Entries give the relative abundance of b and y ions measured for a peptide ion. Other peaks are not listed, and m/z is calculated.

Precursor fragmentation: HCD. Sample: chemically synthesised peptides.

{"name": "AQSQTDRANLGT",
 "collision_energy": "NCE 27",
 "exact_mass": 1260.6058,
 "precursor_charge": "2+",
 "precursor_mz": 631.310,
 "mz_values": [120.066, 177.087, 200.103, 287.135, 290.171, 404.214, 415.194, 475.251, 486.728, 516.241, 531.762, 543.270, 571.781, 595.792, 746.379, 787.369, 847.427, 858.406, 972.449, 975.485, 1062.517, 1085.533, 1142.555],
 "intensity_values": [50, 77, 580, 96, 54, 21, 30, 7, 267, 24, 27, 272, 127, 26, 109, 65, 270, 110, 404, 168, 999, 167, 45],
 "assignment": ["y1", "y2", "b2", "b3", "y3", "y4", "b4", "y5", "b9++", "b5", "y10++", "b10++", "b11++", "y11++", "y7", "b7", "y8", "b8", "b9", "y9", "y10", "b10", "b11"]}

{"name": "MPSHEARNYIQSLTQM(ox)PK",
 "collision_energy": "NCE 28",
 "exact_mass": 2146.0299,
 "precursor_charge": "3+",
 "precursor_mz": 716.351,
 "mz_values": [147.113, 229.101, 244.166, 316.133, 391.201, 453.191, 519.260, 543.743, 582.234, 600.285, 620.307, 664.314, 707.830, 733.391, 747.890, 764.372, 783.409, 814.896, 820.423, 847.930, 878.925, 916.460, 948.482, 952.443, 959.976, 1008.502, 1061.566, 1086.479, 1199.563],
 "intensity_values": [83, 138, 525, 187, 65, 148, 52, 804, 118, 755, 396, 734, 516, 154, 75, 248, 408, 208, 760, 600, 65, 509, 699, 246, 999, 698, 51, 140, 141],
 "assignment": ["y1", "b2", "y2", "b3", "y3", "b4", "y4", "b9++", "b5", "b10++", "y5", "b11++", "b12++", "y6", "y12++", "b13++", "y13++", "b14++", "y7", "y14++", "b15++", "y15++", "y8", "b16++", "y16++", "y17++", "y9", "b9", "b10"]}

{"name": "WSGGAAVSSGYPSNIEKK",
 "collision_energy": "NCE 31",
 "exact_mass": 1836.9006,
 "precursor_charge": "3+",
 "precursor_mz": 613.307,
 "mz_values": [147.113, 274.119, 275.208, 404.250, 408.235, 489.766, 518.277, 530.236, 561.793, 605.309, 629.304, 631.377, 654.843, 690.362, 716.336, 718.409, 754.391, 782.902, 815.462, 826.418, 860.390, 978.525, 1035.547, 1122.579, 1209.611, 1308.679],
 "intensity_values": [123, 140, 109, 79, 443, 60, 39, 77, 72, 169, 76, 47, 114, 122, 36, 87, 97, 366, 999, 412, 50, 107, 147, 139, 366, 69],
 "assignment": ["y1", "b2", "y2", "y3", "y7++", "y8++", "y9++", "b6", "y10++", "y11++", "b7", "y5", "y12++", "y13++", "b8", "y6", "y15++", "y16++", "y7", "y17++", "b10", "y8", "y9", "y10", "y11", "y12"]}